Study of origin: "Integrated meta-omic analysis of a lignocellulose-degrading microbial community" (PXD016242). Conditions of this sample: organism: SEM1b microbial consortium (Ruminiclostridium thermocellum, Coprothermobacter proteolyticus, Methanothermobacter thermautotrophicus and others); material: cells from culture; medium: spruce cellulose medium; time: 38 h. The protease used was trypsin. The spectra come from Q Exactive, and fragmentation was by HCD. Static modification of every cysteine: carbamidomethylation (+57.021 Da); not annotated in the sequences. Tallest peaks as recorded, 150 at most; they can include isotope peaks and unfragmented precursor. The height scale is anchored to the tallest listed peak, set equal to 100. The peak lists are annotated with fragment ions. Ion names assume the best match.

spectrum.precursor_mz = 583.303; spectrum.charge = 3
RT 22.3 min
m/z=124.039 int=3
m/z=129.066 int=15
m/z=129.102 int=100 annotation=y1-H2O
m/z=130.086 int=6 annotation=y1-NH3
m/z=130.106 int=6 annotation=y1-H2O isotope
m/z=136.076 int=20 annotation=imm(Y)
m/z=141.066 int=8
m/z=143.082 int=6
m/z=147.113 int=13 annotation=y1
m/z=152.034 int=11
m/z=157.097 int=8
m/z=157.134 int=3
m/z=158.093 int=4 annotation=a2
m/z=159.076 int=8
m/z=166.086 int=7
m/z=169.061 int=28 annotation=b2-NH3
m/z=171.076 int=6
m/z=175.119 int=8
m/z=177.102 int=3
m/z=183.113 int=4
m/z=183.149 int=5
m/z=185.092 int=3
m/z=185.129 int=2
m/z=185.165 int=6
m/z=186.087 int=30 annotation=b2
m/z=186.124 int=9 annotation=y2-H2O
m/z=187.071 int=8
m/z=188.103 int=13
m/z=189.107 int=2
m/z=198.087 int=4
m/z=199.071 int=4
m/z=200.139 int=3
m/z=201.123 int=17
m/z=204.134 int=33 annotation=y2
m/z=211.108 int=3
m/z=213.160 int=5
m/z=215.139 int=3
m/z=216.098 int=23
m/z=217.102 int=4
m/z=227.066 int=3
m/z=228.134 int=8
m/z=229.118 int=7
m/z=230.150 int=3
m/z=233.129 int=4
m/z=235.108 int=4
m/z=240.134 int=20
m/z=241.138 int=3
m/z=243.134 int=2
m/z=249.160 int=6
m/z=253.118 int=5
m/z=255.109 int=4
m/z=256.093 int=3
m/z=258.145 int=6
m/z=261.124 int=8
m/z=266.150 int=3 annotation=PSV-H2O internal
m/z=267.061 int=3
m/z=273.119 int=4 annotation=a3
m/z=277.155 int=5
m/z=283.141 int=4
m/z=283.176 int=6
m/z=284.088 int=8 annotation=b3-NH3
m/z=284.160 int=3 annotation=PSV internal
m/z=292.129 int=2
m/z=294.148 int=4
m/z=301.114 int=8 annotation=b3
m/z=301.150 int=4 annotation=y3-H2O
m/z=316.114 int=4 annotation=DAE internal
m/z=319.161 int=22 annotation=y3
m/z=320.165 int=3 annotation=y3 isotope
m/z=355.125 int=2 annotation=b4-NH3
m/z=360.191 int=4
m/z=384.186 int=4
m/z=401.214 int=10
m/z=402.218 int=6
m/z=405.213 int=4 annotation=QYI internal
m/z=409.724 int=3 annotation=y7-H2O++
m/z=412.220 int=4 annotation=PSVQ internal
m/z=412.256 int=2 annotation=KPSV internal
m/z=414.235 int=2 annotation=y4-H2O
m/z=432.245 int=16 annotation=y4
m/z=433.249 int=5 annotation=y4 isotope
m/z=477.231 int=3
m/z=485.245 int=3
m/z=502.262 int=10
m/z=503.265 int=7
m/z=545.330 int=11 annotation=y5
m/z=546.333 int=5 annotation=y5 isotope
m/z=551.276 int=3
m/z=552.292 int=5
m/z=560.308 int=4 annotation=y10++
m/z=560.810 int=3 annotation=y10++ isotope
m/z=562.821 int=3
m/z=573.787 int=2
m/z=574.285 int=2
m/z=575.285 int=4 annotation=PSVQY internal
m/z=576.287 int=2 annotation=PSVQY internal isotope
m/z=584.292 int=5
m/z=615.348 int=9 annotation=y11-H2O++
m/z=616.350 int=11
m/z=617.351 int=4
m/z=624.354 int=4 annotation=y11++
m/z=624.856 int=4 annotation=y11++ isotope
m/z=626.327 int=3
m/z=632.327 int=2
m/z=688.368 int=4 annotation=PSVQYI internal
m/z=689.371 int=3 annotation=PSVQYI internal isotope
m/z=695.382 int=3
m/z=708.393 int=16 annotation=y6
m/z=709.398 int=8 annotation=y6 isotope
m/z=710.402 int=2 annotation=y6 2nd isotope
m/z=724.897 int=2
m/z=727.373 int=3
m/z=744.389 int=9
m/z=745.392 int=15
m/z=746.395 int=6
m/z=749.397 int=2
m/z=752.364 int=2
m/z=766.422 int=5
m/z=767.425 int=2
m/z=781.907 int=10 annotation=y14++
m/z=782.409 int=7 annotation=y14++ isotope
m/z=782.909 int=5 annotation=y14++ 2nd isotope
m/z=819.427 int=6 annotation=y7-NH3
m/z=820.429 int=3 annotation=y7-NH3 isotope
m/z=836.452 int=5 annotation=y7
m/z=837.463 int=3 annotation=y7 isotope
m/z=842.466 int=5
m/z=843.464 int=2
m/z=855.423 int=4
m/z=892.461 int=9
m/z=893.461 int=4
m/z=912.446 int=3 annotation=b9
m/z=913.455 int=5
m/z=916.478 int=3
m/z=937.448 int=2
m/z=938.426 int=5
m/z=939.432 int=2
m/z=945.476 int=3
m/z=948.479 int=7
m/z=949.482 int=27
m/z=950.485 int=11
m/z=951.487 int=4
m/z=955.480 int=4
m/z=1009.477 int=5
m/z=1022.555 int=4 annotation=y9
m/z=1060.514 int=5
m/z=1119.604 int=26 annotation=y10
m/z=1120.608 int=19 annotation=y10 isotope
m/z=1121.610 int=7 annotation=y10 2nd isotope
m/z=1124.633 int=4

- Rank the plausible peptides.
  - GQDAEKPSVQYIIDGK (0.99)

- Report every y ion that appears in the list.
  y1, y2, y3, y4, y5, y6, y7, y9, y10, y11 and y14.

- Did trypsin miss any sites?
  None present.

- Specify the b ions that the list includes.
  b2, b3 and b9.

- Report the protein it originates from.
  Periplasmic sugar-binding protein (rbsB, B5Y8T2, Coprothermobacter proteolyticus), residues 278 to 293.